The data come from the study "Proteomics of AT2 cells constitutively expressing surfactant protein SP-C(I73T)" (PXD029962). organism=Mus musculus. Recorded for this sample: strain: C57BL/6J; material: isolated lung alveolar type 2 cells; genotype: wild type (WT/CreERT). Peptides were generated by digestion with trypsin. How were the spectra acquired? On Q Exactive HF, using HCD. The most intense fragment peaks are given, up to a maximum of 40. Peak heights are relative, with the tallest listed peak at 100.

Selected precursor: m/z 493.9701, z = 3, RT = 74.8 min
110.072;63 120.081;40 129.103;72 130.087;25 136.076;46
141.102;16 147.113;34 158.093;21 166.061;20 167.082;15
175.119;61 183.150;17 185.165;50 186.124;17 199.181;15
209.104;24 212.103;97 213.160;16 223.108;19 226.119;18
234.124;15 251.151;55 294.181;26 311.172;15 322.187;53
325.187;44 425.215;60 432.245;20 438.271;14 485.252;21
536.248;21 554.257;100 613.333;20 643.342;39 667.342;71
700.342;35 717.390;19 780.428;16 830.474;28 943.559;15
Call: IVPNILLEQGK[Carbamidomethyl]AK [outside chance, 35%]; none of these [favoured, 65%]
Observed mass: 1478.888 Da
Labelled peaks: 129.103 is y1-H2O, 185.165 is a2, 147.113 is y1, 830.474 is y7, 130.087 is y1-NH3, 717.390 is y6, 213.160 is b2, 943.559 is y8